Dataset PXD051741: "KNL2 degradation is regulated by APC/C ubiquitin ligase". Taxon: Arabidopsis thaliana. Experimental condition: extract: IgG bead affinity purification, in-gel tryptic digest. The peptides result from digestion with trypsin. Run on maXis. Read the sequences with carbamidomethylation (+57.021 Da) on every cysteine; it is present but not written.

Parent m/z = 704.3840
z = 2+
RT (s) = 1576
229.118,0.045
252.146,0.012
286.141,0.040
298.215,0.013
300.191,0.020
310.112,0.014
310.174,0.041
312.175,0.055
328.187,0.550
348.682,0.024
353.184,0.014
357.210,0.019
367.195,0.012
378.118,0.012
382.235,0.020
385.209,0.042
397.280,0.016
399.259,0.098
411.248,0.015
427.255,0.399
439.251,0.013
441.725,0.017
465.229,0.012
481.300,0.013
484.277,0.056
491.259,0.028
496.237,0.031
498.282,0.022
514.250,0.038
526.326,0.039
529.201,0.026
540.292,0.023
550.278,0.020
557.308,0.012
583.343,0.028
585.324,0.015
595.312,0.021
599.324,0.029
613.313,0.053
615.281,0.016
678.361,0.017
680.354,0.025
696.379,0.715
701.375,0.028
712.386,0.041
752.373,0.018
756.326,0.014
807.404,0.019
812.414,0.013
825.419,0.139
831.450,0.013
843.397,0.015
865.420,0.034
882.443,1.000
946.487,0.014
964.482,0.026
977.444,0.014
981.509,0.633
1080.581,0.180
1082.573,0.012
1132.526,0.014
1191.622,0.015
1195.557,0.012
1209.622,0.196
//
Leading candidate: VVEVVGEPTSVHR (prob. 99%)
Mods: none
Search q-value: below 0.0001
Observed mass: 1406.753 Da
Residues whose order the peaks leave open: H12-R13
Peak labels: internal VE at 229.12 | internal VGE at 286.14 | a3 at 300.19 | b3-H2O at 310.17 | y2 at 312.18 | b3 at 328.19 | internal EVVG at 385.21 | a4 at 399.26 | y3 at 411.25 | b4 at 427.26 | y8++ at 441.73 | y9++ at 491.26 | y4 at 498.28 | b5 at 526.33 | b6 at 583.34 | y5 at 599.32 | y6-H2O at 678.36 | y6 at 696.38 | b7 at 712.39 | y7-H2O at 807.40 | y7 at 825.42 | y8-NH3 at 865.42 | y8 at 882.44 | y9-NH3 at 964.48 | y9 at 981.51 | y10 at 1080.58 | y11-H2O at 1191.62 | y11 at 1209.62